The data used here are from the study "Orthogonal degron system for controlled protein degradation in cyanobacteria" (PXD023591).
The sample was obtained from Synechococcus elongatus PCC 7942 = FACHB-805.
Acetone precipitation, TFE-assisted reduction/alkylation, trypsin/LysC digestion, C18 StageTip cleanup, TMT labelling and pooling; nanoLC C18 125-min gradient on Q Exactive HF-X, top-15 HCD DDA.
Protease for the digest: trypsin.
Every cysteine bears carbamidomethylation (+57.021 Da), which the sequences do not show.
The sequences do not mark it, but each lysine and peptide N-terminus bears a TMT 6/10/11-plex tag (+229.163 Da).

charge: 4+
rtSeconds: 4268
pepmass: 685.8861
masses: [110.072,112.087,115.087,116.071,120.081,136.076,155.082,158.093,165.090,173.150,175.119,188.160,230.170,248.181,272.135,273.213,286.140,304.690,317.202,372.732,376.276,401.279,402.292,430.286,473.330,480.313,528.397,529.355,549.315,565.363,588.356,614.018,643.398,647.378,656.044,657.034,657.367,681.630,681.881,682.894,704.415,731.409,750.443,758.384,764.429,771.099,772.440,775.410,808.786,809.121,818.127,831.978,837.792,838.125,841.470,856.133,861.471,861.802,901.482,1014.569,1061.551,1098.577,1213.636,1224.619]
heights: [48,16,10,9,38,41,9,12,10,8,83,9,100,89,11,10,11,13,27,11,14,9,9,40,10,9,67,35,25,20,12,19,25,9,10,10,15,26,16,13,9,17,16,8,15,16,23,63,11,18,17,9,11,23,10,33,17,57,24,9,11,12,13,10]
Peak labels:
175.119	y1
549.315	y4
775.410	y6
614.018	y12^3+
657.034	y13^3+
808.786	y17^3+
317.202	b1
430.286	b2
529.355	b3
643.398	b4
772.440	b5
901.482	b6
1014.569	b7
750.443	b9^2+
831.978	b10^2+
656.044	b12^3+
731.409	b14^3+
818.127	b16^3+
158.093	y1-NH3
272.135	y2-NH3
758.384	y6-NH3
1061.551	y8-NH3
1224.619	y9-NH3
402.292	a2
681.630	precursor-NH3^4+
112.087	imm R-NH3
120.081	imm F
136.076	imm Y
230.170	cleaved tag
657.367	y13^3+ M+1
681.881	precursor-NH3^4+ M+1
809.121	y17^3+ M+1
First choice: SLVNEELKQYFRPEFLNR
Chance of being right: 0.99
Calculated mass: 2739.5114 Da
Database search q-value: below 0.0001
Neutral mass: 2739.515 Da